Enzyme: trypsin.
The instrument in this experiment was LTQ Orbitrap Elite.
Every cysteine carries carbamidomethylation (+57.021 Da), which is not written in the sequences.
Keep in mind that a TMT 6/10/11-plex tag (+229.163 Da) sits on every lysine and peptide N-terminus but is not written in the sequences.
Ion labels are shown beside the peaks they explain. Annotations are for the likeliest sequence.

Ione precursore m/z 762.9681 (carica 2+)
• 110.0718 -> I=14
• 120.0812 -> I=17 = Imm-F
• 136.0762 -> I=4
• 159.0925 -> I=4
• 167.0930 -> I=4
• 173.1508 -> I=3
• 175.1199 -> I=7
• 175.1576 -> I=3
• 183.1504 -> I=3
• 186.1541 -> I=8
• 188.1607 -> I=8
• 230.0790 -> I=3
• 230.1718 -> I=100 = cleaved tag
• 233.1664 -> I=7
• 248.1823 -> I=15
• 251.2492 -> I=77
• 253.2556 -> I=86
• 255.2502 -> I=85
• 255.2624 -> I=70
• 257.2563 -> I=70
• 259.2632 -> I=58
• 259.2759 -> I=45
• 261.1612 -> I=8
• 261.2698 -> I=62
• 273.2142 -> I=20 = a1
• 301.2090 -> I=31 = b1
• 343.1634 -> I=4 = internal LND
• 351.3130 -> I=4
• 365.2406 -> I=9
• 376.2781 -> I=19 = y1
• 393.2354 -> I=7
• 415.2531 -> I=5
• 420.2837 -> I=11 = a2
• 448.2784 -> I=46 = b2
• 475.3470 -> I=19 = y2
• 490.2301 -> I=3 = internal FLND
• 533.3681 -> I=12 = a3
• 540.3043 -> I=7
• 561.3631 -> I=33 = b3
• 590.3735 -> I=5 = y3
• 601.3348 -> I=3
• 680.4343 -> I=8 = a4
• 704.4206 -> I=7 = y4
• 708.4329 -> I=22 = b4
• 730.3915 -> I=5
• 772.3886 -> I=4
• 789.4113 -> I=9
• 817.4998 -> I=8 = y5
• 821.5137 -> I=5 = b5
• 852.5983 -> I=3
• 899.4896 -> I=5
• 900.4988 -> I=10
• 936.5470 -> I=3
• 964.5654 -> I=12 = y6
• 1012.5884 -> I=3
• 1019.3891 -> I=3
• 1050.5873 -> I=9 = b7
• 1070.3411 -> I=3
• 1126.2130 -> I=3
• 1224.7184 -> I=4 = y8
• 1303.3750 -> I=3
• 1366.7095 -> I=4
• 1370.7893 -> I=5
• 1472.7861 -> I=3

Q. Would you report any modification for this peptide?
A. Nope.

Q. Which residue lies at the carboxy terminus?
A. K, lysine.

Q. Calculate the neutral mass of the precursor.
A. 1523.922 Da, which is the difference m/z − 1.00728 multiplied by 2.

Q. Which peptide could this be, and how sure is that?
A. AFLFLNDVK
Probability correct: 0.99

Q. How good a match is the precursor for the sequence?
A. Taking 762.9631 as the calculated m/z, the error equals +6.5 ppm.

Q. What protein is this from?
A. Vesicle-associated membrane protein 7 (MGAL_10B035284, A0A8B6CGH2), residues 75 to 83 (other genes whose proteins hold it: 1).

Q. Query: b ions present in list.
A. b1, b2, b3, b4, b5 and b7.

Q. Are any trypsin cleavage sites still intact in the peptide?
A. It has none.